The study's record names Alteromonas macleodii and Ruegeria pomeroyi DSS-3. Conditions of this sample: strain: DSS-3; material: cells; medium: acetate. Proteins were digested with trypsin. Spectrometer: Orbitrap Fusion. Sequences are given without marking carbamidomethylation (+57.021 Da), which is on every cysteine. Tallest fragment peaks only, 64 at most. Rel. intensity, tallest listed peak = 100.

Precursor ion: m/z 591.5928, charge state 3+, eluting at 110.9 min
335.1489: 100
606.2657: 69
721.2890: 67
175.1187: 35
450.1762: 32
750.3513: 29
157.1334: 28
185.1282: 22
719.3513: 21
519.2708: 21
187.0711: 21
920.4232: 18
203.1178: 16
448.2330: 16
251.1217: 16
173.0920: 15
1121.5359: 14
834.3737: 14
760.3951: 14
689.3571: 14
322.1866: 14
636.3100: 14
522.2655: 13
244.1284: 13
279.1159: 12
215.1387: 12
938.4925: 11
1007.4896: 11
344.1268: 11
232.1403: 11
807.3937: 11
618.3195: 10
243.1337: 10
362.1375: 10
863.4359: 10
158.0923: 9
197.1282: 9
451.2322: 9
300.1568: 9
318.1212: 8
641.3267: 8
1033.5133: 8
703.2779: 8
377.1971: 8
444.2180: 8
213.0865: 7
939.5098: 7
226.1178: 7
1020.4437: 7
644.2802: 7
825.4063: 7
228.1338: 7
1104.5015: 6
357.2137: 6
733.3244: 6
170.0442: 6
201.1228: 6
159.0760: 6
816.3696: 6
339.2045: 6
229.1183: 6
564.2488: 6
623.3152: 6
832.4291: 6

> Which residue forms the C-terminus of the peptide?
That is arginine (R).

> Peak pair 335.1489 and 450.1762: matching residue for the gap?
Observed difference: 115.0273. Matching residue: aspartate (D). Residue mass: 115.0269.

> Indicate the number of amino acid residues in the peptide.
15 residues long.

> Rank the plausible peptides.
  FMETMLGEIDGVDCR | 99%

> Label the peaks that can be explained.
ion	m/z
y1-NH3	158.0923
int. GE-CO	159.0760
y1	175.1187
int. GE	187.0711
int. ID-CO	201.1228
int. EI-CO	215.1387
int. ID	229.1183
int. EI	243.1337
a2	251.1217
b2	279.1159
int. LGE	300.1568
y2-NH3	318.1212
y2	335.1489
int. MET-H2O	344.1268
int. MET	362.1375
y3	450.1762
y5	606.2657
y6-H2O	703.2779
y6	721.2890
y7-H2O	816.3696
y7	834.3737
y9	1020.4437
Likely also present: APGSNLTPSLLEAAAMAR, 3+, precursor 590.64. Ions: b3 226.1178, y3 377.1971, y4 448.2330, y5 519.2708, b7 641.3267, y7 719.3513, b9 825.4063, y8 832.4291, b10 938.4925